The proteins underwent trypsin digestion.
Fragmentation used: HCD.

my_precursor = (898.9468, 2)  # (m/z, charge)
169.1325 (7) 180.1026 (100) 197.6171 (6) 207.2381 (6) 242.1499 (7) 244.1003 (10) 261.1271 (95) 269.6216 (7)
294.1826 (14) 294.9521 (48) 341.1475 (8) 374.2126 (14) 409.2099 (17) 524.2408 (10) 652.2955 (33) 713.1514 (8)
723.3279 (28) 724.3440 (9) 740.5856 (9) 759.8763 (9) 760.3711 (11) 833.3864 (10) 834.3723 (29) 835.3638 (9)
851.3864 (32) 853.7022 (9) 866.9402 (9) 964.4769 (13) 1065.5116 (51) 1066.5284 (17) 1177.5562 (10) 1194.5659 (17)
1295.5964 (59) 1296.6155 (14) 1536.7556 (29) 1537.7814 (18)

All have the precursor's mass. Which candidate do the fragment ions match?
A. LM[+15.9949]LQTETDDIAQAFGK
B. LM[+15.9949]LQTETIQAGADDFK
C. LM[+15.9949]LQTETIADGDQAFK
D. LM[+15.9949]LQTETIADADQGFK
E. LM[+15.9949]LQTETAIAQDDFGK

Option B. Matched ions (b and y): 7 for A, 13 for B, 9 for C, 9 for D and 7 for E.

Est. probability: 99%
What each peak is: 261.1271 = b2; 1295.5964 = y12; 1065.5116 = y10; 652.2955 = y6; 851.3864 = y8; 834.3723 = y8-NH3; 1536.7556 = y14; 723.3279 = y7; 409.2099 = y3; 1194.5659 = y11; 374.2126 = b3; 294.1826 = y2; 964.4769 = y9; 760.3711 = y14-NH3^2; 833.3864 = y8-H2O; 1177.5562 = y11-NH3; 524.2408 = y4; 866.9402 = p-CH4SO^2; 759.8763 = y14-H2O^2; 242.1499 = internal LQ